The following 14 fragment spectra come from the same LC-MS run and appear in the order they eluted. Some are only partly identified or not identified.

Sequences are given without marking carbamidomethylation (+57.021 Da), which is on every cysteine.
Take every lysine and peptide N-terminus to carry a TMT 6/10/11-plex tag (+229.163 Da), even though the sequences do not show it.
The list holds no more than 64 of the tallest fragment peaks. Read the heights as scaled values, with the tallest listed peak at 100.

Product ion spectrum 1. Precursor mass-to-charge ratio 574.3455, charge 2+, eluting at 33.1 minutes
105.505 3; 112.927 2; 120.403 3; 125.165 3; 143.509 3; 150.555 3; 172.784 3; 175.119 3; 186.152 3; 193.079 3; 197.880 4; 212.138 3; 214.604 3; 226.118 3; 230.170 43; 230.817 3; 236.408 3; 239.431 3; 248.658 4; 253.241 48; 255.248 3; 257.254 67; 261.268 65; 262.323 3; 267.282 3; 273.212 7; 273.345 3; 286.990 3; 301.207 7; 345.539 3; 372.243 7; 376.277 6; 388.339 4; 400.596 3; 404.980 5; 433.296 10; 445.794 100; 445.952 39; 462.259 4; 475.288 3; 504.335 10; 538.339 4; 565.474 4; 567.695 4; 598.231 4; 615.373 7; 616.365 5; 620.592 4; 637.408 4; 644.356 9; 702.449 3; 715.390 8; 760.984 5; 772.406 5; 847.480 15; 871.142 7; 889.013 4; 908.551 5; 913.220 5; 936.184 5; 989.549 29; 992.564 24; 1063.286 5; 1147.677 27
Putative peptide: AASNAAGK
How sure: 90%
Alternative assignments: n/a
PTMs: only the fixed ones
Calculated monoisotopic mass: 1146.6763 Da
Stretches of unproven order: S3-A5
Ion assignments: intact tag (230.170), a1 (273.212), b1 (301.207), b2 (372.243), y1 (376.277), y2 (433.296), y3 (504.335), b5 (644.356), b6 (715.390), b7 (772.406), y7 (847.480), p (1147.677)

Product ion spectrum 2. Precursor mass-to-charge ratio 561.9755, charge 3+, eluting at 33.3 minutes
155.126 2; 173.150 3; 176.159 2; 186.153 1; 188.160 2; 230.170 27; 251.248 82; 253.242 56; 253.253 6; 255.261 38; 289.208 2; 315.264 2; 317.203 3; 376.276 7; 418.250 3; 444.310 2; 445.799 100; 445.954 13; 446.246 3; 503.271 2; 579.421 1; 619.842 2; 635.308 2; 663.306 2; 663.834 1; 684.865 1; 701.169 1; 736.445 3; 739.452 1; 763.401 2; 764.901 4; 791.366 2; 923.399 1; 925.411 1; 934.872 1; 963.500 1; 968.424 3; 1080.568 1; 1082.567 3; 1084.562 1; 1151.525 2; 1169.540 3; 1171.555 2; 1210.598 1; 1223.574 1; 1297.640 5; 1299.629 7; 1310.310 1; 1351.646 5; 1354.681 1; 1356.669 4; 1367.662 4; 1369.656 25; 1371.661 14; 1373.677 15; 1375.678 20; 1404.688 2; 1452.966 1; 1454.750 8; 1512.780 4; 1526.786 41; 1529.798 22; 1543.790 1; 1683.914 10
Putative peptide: SEGCQCKK
How sure: 90%
Alternative assignments: n/a
PTMs: only the fixed ones
Calculated monoisotopic mass: 1682.9052 Da
Stretches of unproven order: C6-K7
Ion assignments: intact tag (230.170), a1 (289.208), b1 (317.203), y1 (376.276), a2 (418.250), b2 (446.246), b3 (503.271), y6^2 (619.842), a4 (635.308), b4 (663.306), b5 (791.366), p (1683.914)

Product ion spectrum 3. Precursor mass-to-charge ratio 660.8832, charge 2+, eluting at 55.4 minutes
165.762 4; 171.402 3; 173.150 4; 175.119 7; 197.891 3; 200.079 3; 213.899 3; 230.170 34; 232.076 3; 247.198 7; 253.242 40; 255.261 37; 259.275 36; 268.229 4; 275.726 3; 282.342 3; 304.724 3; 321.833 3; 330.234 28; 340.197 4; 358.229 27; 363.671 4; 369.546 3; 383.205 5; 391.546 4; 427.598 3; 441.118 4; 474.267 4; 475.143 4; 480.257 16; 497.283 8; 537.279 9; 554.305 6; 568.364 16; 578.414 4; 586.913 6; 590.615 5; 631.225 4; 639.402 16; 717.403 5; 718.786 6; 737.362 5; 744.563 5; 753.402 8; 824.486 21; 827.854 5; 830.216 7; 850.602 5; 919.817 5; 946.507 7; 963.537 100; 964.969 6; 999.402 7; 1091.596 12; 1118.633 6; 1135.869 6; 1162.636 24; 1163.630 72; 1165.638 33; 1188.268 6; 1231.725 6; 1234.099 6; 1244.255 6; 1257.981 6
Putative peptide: QPLAQGPPQR
How sure: 99%
Alternative assignments: n/a
PTMs: only the fixed ones
Calculated monoisotopic mass: 1319.7513 Da
Stretches of unproven order: P2-L3, P7-Q9
Ion assignments: y1 (175.119), intact tag (230.170), a1 (330.234), b1 (358.229), y3-NH3 (383.205), y4-NH3 (480.257), y4 (497.283), y5-NH3 (537.279), y5 (554.305), b3 (568.364), b4 (639.402), y7 (753.402), b6 (824.486), y9-NH3 (946.507), y9 (963.537)

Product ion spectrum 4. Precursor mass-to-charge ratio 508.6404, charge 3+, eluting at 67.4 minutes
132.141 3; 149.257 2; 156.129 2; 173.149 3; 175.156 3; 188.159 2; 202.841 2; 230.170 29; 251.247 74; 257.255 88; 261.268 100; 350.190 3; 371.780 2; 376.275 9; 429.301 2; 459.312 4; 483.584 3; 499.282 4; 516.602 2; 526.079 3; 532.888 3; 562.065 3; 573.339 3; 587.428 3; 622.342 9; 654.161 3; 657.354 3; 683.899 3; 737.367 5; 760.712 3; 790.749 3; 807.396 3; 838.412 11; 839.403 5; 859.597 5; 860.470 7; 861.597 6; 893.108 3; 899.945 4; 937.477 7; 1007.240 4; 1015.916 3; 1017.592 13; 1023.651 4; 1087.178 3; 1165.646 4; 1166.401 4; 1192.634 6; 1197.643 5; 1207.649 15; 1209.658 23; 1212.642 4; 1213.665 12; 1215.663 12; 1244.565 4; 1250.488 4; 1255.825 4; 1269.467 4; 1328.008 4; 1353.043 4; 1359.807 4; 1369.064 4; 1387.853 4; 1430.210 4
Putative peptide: KVTDDMK
How sure: 90%
Alternative assignments: n/a
PTMs: only the fixed ones
Calculated monoisotopic mass: 1522.8998 Da
Stretches of unproven order: none
Ion assignments: intact tag (230.170), y1 (376.275), b1 (587.428), y3 (622.342), y4 (737.367), y5 (838.412), y6 (937.477), b5 (1017.592)

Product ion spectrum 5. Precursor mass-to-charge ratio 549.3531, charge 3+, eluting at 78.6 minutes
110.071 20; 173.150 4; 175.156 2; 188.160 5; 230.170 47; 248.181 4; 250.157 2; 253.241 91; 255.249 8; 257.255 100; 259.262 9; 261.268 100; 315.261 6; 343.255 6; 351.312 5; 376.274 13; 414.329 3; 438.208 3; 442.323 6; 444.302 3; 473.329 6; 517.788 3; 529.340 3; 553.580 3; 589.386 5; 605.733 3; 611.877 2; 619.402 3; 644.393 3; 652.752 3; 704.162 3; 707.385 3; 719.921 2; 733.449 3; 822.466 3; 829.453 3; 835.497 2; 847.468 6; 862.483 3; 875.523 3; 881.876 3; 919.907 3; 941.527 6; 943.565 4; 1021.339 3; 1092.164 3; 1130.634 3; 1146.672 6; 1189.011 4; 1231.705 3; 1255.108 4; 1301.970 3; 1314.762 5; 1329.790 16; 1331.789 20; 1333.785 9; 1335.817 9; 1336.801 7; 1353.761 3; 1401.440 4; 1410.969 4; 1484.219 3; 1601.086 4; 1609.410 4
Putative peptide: LVKEENVK
How sure: 90%
Alternative assignments: n/a
PTMs: only the fixed ones
Calculated monoisotopic mass: 1645.0383 Da
Stretches of unproven order: N6-V7
Ion assignments: intact tag (230.170), a1 (315.261), b1 (343.255), y1 (376.274), a2 (414.329), b2 (442.323), b5^2 (529.340), y3 (589.386), y5-H2O (829.453), y5 (847.468)

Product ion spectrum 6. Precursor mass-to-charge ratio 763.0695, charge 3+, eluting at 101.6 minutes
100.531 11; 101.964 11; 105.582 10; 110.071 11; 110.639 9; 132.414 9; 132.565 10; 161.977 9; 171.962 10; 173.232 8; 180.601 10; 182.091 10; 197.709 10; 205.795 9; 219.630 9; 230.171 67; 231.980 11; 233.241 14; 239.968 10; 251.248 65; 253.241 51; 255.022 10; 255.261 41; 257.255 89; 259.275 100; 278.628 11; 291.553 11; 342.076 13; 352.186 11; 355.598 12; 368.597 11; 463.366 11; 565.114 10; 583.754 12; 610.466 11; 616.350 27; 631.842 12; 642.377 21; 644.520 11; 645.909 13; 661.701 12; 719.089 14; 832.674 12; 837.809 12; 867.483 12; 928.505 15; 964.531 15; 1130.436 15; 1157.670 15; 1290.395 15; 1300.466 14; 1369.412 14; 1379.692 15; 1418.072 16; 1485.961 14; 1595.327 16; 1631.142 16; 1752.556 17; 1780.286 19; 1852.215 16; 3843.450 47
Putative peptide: INANPQPAQCTECVVK
How sure: 60%
Alternative assignments: other (40%)
Ion assignments: intact tag (230.171), b4 (642.377), b6 (867.483), b7 (964.531)

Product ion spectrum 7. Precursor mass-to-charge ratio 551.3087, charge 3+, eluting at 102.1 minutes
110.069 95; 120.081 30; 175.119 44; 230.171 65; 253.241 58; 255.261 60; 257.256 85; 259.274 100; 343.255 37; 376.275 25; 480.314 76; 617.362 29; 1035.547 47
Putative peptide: LHHGDVFTIIDR
How sure: 90%
Alternative assignments: n/a
PTMs: only the fixed ones
Calculated monoisotopic mass: 1650.9045 Da
Stretches of unproven order: G4-F7, T8-D11
Ion assignments: immonium H (110.069), immonium F (120.081), y1 (175.119), intact tag (230.171), b1 (343.255), b2 (480.314), b3 (617.362), b7 (1035.547)

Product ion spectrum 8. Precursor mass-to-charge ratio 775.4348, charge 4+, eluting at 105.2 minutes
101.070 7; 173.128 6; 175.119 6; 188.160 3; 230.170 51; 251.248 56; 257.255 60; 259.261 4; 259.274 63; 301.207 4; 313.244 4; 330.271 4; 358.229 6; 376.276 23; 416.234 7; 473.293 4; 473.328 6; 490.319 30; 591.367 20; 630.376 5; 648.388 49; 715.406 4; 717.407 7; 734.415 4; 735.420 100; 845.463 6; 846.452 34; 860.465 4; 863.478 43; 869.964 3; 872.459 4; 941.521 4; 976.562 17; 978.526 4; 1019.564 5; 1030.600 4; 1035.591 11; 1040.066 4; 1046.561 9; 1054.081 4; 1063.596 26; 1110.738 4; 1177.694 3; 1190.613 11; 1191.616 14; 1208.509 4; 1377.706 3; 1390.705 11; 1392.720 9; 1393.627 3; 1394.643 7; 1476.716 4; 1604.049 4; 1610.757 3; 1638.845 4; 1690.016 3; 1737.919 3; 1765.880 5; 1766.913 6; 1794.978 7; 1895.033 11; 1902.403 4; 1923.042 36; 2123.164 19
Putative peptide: ADKFDKESEGQISLQSGTNK
How sure: 99%
Alternative assignments: n/a
PTMs: only the fixed ones
Calculated monoisotopic mass: 3097.7067 Da
Stretches of unproven order: K3-D5, K6-G10
Ion assignments: immonium Q (101.070), intact tag (230.170), b1 (301.207), y1 (376.276), b2 (416.234), y2-NH3 (473.293), y2 (490.319), y3 (591.367), y4-H2O (630.376), y4 (648.388), y5-H2O (717.407), y5 (735.420), y6-H2O (845.463), y6-NH3 (846.452), y6 (863.478), y7 (976.562), b5 (1035.591), y8-NH3 (1046.561), y8 (1063.596), b10 (1794.978), b11 (1923.042), b13 (2123.164)

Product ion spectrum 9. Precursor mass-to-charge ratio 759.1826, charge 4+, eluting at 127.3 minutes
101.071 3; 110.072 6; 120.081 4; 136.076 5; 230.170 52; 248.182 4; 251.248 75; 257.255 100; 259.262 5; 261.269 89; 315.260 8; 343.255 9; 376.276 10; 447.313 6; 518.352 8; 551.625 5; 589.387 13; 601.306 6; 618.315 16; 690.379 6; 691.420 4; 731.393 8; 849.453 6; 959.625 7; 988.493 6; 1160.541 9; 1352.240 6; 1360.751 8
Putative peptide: ICDIQEGDKADVDKAVAAAK
How sure: 90%
Alternative assignments: n/a
PTMs: only the fixed ones
Calculated monoisotopic mass: 3032.6988 Da
Stretches of unproven order: C2-D3, Q5-E6, G7-D8, K9-V16
Ion assignments: immonium Q (101.071), intact tag (230.170), a1 (315.260), b1 (343.255), y1 (376.276), y2 (447.313), y3 (518.352), y4 (589.387), b3 (618.315), b4 (731.393), b6 (988.493), b8 (1160.541)

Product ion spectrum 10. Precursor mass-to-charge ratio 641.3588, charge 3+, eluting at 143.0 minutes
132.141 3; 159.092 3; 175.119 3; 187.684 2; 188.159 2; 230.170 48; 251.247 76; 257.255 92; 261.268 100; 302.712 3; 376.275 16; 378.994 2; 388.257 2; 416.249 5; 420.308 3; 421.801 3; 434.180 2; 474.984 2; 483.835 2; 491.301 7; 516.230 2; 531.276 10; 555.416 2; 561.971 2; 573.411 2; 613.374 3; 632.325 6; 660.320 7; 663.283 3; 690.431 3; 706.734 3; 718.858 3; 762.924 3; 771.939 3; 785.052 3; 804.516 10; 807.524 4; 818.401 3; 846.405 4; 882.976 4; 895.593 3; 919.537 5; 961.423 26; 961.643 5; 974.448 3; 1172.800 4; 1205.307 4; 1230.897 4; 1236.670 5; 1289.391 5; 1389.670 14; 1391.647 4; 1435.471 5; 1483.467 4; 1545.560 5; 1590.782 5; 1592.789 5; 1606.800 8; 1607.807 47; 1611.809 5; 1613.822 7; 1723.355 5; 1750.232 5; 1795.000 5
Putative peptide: WDEWDLKDK
How sure: 90%
Alternative assignments: n/a
PTMs: only the fixed ones
Calculated monoisotopic mass: 1921.0554 Da
Stretches of unproven order: L6-K7
Ion assignments: immonium W (159.092), intact tag (230.170), y1 (376.275), a1 (388.257), b1 (416.249), y2 (491.301), b2 (531.276), a3 (632.325), b3 (660.320), a4 (818.401), b4 (846.405), b5 (961.423), y4 (961.643)

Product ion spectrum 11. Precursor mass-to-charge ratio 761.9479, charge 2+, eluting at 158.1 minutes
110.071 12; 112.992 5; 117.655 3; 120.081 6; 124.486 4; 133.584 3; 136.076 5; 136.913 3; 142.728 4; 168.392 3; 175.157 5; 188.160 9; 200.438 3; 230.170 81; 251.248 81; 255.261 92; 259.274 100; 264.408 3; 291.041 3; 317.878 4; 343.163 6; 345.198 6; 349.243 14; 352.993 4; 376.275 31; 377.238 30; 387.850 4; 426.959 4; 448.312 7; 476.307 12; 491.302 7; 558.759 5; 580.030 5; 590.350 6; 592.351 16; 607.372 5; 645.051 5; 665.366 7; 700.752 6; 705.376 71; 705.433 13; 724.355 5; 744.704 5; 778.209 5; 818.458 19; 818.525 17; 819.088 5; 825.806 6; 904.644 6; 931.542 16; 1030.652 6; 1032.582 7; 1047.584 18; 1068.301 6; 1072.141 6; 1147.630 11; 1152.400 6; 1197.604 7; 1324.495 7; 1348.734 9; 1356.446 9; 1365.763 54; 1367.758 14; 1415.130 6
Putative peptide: FVNDLLTDK
How sure: 99%
Alternative assignments: n/a
PTMs: only the fixed ones
Calculated monoisotopic mass: 1521.8808 Da
Stretches of unproven order: none
Ion assignments: immonium F (120.081), intact tag (230.170), NDL internal (343.163), a1 (349.243), y1 (376.275), b1 (377.238), a2 (448.312), b2 (476.307), y2 (491.302), b3 (590.350), y3 (592.351), b4 (705.376), y4 (705.433), b5 (818.458), y5 (818.525), b6 (931.542), y7 (1047.584)

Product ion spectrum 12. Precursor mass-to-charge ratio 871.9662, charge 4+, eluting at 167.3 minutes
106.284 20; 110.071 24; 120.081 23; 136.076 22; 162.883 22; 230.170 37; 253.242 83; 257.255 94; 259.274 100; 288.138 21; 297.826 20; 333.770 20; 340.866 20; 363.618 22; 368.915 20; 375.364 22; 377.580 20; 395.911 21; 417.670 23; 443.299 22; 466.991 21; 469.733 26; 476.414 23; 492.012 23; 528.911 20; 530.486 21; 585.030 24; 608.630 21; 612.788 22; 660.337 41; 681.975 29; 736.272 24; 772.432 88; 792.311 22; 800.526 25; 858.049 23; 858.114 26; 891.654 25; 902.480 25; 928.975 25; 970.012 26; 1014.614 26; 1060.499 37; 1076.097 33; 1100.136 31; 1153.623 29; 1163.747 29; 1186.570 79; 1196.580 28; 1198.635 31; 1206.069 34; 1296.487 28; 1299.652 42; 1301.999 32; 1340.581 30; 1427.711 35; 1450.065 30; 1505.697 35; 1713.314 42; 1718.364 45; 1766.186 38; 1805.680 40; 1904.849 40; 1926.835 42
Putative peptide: TVDDLSNKIDRLNDQLGNNEGELANLR
How sure: 60%
Alternative assignments: other (40%)
Ion assignments: intact tag (230.170), b4 (660.337), y11 (1186.570), y12 (1299.652), y13 (1427.711)

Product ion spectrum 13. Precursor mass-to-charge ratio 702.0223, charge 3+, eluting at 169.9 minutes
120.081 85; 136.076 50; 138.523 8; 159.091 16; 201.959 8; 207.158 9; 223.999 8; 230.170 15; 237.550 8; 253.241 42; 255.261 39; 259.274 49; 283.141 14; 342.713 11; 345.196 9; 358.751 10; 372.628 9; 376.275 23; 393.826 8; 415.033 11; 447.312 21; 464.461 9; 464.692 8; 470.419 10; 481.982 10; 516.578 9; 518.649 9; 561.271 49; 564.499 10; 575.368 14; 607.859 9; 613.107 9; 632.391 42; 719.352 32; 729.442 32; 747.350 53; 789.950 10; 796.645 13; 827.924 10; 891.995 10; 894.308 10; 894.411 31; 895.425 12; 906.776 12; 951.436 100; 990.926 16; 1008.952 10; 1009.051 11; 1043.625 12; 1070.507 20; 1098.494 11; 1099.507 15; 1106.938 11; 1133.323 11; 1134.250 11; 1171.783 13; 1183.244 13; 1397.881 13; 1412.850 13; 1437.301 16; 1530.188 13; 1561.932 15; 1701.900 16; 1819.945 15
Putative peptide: DSEWFGFYNPGQAK
How sure: 99%
Alternative assignments: n/a
PTMs: only the fixed ones
Calculated monoisotopic mass: 2103.0467 Da
Stretches of unproven order: S2-E3, Y8-N9
Ion assignments: immonium F (120.081), immonium Y (136.076), immonium W (159.091), intact tag (230.170), PGQ internal (283.141), b1 (345.196), y1 (376.275), y2 (447.312), b3 (561.271), y3 (575.368), y4 (632.391), a4 (719.352), y5 (729.442), b4 (747.350), y12-H2O^2 (827.924), b5 (894.411), b6 (951.436), a7 (1070.507), b7 (1098.494)

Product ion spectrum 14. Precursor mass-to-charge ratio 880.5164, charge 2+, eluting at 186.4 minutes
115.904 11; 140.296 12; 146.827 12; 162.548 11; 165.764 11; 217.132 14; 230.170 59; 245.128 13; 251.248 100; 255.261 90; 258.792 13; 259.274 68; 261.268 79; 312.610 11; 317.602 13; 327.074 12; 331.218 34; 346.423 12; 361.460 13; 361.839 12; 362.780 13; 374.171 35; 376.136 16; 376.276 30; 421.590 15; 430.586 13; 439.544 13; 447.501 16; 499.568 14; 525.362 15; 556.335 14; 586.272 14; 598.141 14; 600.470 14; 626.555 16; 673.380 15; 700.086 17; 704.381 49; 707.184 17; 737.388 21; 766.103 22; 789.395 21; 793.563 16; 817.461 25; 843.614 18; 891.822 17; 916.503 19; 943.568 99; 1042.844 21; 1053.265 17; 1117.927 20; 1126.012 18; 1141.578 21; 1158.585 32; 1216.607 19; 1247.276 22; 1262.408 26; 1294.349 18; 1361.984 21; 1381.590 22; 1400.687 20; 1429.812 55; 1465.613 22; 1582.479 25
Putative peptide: TPFELPEDLIK
How sure: 95%
Alternative assignments: n/a
PTMs: only the fixed ones
Calculated monoisotopic mass: 1759.0173 Da
Stretches of unproven order: P2-E4, P6-D8
Ion assignments: intact tag (230.170), b1 (331.218), PFE internal (374.171), y1 (376.276), b4 (704.381), b5 (817.461), y6 (943.568), b8 (1158.585), y10 (1429.812)

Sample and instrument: Species of origin: Mytilus galloprovincialis. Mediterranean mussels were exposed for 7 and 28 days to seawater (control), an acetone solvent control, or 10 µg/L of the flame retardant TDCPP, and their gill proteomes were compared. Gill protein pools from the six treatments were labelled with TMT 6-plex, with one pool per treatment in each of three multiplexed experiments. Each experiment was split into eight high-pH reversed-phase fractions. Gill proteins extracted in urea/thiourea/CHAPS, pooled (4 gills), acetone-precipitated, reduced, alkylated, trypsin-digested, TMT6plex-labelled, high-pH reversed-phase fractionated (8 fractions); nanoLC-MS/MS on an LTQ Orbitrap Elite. Conditions of this sample: run type: fraction series; material: gills; mixed conditions: control, solvent control (acetone) and TDCPP 10 µg/L at 7 and 28 days; extract: high pH reversed-phase peptide fraction; fraction: fraction 5. Proteins were cut into peptides with trypsin. MS used: LTQ Orbitrap Elite.